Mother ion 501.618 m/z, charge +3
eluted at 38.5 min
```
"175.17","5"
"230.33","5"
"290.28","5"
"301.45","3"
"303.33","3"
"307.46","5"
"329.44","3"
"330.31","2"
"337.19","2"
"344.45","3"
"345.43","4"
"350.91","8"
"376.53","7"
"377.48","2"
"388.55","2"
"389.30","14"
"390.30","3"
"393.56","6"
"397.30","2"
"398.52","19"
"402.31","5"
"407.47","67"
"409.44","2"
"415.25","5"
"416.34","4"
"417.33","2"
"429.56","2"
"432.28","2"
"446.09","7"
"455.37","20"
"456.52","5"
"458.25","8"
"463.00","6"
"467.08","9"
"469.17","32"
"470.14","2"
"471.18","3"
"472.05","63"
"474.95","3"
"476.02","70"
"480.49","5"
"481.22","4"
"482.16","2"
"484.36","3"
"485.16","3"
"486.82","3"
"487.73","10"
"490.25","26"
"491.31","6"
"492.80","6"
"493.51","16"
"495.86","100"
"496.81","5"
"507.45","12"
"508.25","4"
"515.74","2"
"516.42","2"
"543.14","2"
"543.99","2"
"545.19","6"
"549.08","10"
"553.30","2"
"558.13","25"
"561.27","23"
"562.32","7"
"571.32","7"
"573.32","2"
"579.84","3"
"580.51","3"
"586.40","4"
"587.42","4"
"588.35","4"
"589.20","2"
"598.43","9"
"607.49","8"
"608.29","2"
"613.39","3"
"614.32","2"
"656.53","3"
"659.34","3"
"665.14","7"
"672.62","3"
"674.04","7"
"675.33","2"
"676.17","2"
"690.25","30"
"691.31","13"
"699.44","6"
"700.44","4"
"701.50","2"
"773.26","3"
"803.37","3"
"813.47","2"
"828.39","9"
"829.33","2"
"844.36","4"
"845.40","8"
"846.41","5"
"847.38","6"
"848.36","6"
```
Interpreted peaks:
parent-H2O³⁺: 495.86
b6²⁺: 407.47
b7²⁺: 472.05
y6: 690.25
y4: 490.25
b9²⁺: 558.13
y5: 561.27
b2: 455.37
b6-H2O²⁺: 398.52
y3: 389.30
y6 M+1: 691.31
b8²⁺: 507.45
b9-H2O²⁺: 549.08
b10-H2O²⁺: 598.43
b10²⁺: 607.49
y5 M+1: 562.32
y4 M+1: 491.31
y2: 290.28
y1: 175.17
b2 M+1: 456.52
y3 M+1: 390.30
y7: 803.37
b4: 613.39
b6: 813.47
Leading candidate: K[+229.1629]PSASLEATVDR (prob. 0.98)
Mods: a TMT 6/10/11-plex tag on K1
Formula: C61[13C]4H112N17[15N]O22
Matched intensity: 54%
Bond coverage: 9 of 11
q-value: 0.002
Protein match: Small ribosomal subunit protein mS31 (Mrps31, Q61733)
Protein positions: 113-124
Precursor neutral mass: 1501.832 Da
Order taken from the database: K1-P2, S3-A4

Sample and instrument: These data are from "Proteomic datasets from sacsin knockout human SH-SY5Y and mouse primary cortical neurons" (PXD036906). Sampled organism(s): Mus musculus. The sample was digested using trypsin. MS2 fragmentation method: CID. Expect fragment mass errors of up to 0.5 m/z.